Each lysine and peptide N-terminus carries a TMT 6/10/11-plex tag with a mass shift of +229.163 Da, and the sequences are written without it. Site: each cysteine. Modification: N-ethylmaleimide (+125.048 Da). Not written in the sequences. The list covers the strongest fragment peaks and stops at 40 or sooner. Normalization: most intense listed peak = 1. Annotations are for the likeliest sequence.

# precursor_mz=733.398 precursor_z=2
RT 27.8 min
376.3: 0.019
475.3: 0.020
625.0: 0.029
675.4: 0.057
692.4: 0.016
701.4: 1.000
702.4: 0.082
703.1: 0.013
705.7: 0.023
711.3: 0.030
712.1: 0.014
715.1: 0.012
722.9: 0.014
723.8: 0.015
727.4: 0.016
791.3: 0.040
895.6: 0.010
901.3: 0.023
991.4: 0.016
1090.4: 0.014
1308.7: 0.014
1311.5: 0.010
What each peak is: 376.3 [y1], 475.3 [y2], 675.4 [y4], 791.3 [b4]
First choice: CM(ox)ADTVVK (90%)
Explained intensity: 9%
Cleavages seen: 3 of 7
Taxon: Mus musculus
Measured neutral mass: 1464.781 Da
Order not fixed by the main ion series: C1-D4, T5-V6

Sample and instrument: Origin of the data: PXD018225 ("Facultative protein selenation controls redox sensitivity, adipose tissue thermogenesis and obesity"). Organism(s): Mus musculus. The proteins underwent trypsin digestion. The peptide ions were fragmented by CID; the mass spectrometer was LTQ Orbitrap Velos. The fragment scans are low resolution (about ±0.5 m/z).